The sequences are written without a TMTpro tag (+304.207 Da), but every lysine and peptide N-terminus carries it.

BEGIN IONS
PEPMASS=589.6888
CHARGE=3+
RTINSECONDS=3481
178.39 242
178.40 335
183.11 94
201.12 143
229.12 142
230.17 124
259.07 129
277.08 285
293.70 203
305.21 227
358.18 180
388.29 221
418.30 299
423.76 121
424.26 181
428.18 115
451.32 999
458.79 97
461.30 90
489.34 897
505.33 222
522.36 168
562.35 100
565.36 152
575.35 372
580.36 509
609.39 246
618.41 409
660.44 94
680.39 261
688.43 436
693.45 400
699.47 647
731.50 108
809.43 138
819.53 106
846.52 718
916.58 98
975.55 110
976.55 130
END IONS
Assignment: LAPIM(ox)EVLEK, 99%
PTMs: oxidation on M5
Formula: C68[13C]14H141N13[15N]4O22S
Calculated monoisotopic mass: 1766.0509 Da
Mass error: -3.6 ppm
Explained intensity: 49%
Protein match: Pre-mRNA-splicing factor NTC20 (NTC20, P38302)
Residues: 105-114
Protein's organism: Saccharomyces cerevisiae
Stretches of unproven order: P3-I4, M5-E6
Fragment matches: {"int(EV-CO)": 201.12, "int(EV)": 229.12, "int(M(ox)E-H2O)": 259.07, "int(M(ox)E)": 277.08, "intact tag": 305.21, "int(PIM(ox))": 358.18, "b_1": 418.30, "y_1": 451.32, "b_2": 489.34, "y_2-H2O": 562.35, "y_2": 580.36, "y_3": 693.45, "b_4": 699.47, "b_6": 975.55, "b_6+i": 976.55}

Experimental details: The biological source of the sample is Saccharomyces cerevisiae. Conditions of this sample: strain: W303; material: cells; genotype: wild type; medium: YEPD (yeast extract, peptone, glucose); method: TMT isobaric labelling. Cleavage enzyme: trypsin. The peptide ions were fragmented by HCD.